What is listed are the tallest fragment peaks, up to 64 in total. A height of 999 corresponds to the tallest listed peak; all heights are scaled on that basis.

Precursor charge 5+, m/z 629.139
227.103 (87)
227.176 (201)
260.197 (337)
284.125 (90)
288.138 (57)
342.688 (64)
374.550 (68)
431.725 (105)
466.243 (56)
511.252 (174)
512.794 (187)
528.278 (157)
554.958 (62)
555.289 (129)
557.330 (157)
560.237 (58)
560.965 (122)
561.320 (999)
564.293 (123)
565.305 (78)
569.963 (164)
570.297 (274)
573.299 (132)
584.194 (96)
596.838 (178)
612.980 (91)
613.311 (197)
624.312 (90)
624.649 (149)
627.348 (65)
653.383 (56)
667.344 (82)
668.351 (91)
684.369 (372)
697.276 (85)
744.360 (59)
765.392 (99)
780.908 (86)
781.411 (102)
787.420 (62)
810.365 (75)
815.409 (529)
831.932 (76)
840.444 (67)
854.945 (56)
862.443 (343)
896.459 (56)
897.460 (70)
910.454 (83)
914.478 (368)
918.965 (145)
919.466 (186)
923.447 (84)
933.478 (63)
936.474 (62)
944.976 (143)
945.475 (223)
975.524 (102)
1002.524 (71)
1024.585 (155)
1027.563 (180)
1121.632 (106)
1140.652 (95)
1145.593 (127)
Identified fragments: no assignments
Top hit: no reliable match
Neutral mass: 3140.659 Da

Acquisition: Sampled organism(s): Chlamydomonas reinhardtii. Digested with trypsin. Instrument used: Orbitrap Exploris 480.